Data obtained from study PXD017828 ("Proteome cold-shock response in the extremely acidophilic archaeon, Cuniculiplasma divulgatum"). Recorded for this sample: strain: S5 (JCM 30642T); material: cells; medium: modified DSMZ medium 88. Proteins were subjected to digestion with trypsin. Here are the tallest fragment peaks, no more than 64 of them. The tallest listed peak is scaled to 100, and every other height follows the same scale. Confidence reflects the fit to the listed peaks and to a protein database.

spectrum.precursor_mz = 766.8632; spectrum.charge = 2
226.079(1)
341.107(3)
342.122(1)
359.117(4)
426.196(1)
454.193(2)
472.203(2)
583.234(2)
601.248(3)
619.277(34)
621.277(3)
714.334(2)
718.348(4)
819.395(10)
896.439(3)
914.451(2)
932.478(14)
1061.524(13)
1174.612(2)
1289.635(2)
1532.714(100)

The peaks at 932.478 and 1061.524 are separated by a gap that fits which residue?
The peaks are 129.046 apart, matching glutamate (E) with residue mass 129.043.

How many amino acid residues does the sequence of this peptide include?
Peptide length = 13 residues.

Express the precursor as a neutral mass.
1531.712 Da, the result of (m/z minus 1.00728) times 2.

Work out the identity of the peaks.
619.277 -> y5, 718.348 -> y6 +V, 819.395 -> y7 +T, 932.478 -> y8 +I, 1061.524 -> y9 +E, 1174.612 -> y10 +L, 1289.635 -> y11 +D, 359.117 -> b3 +END, 472.203 -> b4 +L, 601.248 -> b5 +E, 714.334 -> b6 +I, 914.451 -> b8 +TV, 341.107 -> b3-H2O, 454.193 -> b4-H2O, 583.234 -> b5-H2O, 896.439 -> b8-H2O, 1532.714 -> precursor

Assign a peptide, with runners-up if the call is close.
ENDLEITVPEDMK - almost certain

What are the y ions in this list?
y5, y6, y7, y8, y9, y10 and y11.